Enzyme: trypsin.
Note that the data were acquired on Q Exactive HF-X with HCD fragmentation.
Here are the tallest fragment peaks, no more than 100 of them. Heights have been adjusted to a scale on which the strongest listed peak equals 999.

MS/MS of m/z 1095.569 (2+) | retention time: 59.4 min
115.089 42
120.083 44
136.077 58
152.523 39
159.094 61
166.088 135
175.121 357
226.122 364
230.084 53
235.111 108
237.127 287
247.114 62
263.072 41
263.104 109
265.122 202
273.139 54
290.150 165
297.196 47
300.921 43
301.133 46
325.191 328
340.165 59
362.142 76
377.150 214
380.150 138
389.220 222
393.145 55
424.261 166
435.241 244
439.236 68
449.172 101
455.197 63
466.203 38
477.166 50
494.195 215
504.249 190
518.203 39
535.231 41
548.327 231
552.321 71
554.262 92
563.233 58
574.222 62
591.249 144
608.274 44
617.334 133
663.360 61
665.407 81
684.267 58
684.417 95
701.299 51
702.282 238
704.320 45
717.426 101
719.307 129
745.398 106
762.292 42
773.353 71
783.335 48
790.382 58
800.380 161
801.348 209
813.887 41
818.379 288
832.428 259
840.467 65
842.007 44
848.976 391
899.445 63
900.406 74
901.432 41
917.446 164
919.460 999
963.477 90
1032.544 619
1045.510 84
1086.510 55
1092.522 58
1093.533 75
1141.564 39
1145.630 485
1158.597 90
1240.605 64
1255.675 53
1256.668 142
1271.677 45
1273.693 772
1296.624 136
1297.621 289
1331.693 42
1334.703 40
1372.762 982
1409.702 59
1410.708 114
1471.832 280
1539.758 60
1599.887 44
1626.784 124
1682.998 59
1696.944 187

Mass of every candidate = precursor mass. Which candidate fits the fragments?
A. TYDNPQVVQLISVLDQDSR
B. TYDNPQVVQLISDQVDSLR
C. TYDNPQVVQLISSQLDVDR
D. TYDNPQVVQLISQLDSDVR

Answer: C
Counting the matched b and y ions gives 21 for A, 21 for B, 26 for C and 22 for D.

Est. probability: 99%
Annotated peaks:
136.077,immonium Y
175.121,y1+
226.122,int(PQ)
237.127,a2+
247.114,b2-H2O+
265.122,b2+
290.150,y2+
325.191,int(PQV)
340.165,int(NPQ)
362.142,b3-H2O+
380.150,b3+
389.220,y3+
393.145,int(YDN)
424.261,int(PQVV)
439.236,int(NPQV)
455.197,int(DNPQ)
466.203,a4+
477.166,b4-NH3+
494.195,b4+
504.249,y4+
552.321,int(PQVVQ)
574.222,b5-NH3+
591.249,b5+
617.334,y5+
665.407,int(PQVVQL)
701.299,b6-H2O+
702.282,b6-NH3+
719.307,b6+
745.398,y6+
790.382,a7+
801.348,b7-NH3+
818.379,b7+
832.428,y7+
840.467,y15-NH3++
848.976,y15++
899.445,b8-H2O+
917.446,b8+
919.460,y8+
1032.544,y9+
1045.510,b9+
1141.564,b10-NH3+
1145.630,y10+
1158.597,b10+
1255.675,y11-H2O+
1256.668,y11-NH3+
1271.677,b11+
1273.693,y11+
1372.762,y12+
1471.832,y13+
1599.887,y14+
1696.944,y15+
Probable co-eluting peptide: DFNWSELGFEYHDLPYR (2+, m/z 1094.51): b2+ 263.104, b3+ 377.150, y3+ 435.241, y4+ 548.327, b4+ 563.233, y7+ 963.477, y8+ 1092.522, y10+ 1296.624, y11+ 1409.702